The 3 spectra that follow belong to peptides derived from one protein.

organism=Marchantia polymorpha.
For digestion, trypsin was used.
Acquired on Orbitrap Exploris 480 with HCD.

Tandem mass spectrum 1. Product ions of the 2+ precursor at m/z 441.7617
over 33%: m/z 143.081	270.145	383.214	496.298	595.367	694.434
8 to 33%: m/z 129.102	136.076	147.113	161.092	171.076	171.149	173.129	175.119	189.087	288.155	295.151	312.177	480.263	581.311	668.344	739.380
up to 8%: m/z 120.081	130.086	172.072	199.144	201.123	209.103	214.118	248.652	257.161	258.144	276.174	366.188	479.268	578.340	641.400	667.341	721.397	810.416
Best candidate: STVVIAHR, 99%
Peak labels:
y1: 175.119
y2: 312.177
y3: 383.214
y4: 496.298
y4^2: 248.652
y5: 595.367
y6: 694.434
b2: 189.087
b3: 288.155
y2-NH3: 295.151
y3-NH3: 366.188
y4-NH3: 479.268
y5-NH3: 578.340
b2-H2O: 171.076
b3-H2O: 270.145
a2: 161.092
internal VV-CO: 171.149
internal TV-CO: 173.129
internal VV: 199.144
internal TV: 201.123
internal AH: 209.103

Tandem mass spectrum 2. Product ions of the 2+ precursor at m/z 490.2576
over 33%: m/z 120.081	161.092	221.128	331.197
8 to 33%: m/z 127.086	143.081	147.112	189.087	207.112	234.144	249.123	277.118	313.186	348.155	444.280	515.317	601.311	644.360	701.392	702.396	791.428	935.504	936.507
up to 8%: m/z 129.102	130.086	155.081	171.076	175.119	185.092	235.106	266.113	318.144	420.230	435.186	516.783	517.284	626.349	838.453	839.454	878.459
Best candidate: TSFEALPSK, 99%
Peak labels:
y1: 147.112
y2: 234.144
y3: 331.197
y4: 444.280
y5: 515.317
y6: 644.360
y7: 791.428
y8: 878.459
b2: 189.087
y1-H2O: 129.102
y1-NH3: 130.086
y3-H2O: 313.186
y6-H2O: 626.349
b2-H2O: 171.076
b3-H2O: 318.144
a2: 161.092
internal PS: 185.092
internal SF-CO: 207.112
internal SF: 235.106
internal FE-CO: 249.123
internal FE: 277.118
internal FEA: 348.155
internal SFEA: 435.186
immonium F: 120.081

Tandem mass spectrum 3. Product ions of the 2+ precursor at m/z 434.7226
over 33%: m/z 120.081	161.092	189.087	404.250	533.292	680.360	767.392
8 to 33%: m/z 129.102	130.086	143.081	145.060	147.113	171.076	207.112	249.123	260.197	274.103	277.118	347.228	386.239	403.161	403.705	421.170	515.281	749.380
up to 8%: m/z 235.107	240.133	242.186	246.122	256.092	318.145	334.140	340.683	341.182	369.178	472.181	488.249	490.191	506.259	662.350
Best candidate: TSFEGSLK, 99%
Peak labels:
y1: 147.113
y2: 260.197
y3: 347.228
y4: 404.250
y5: 533.292
y6: 680.360
y6^2: 340.683
y7: 767.392
b2: 189.087
y1-H2O: 129.102
y1-NH3: 130.086
y2-H2O: 242.186
y4-H2O: 386.239
y5-H2O: 515.281
y6-H2O: 662.350
y7-H2O: 749.380
b2-H2O: 171.076
b3-H2O: 318.145
a2: 161.092
internal GS: 145.060
internal SF-CO: 207.112
internal SF: 235.107
internal FE-CO: 249.123
internal EGS-H2O: 256.092
internal EGS: 274.103
internal FE: 277.118
internal FEG: 334.140
internal SFEG: 421.170
immonium F: 120.081

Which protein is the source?
ABC transporter B family member 20 (AXG93_4542s1500, A0A176W0R0).

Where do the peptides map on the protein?
STVVIAHR (597-604), TSFEALPSK (770-778), TSFEGSLK (779-786).

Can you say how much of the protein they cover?
Sequence coverage is 2% (25 of 1451 residues).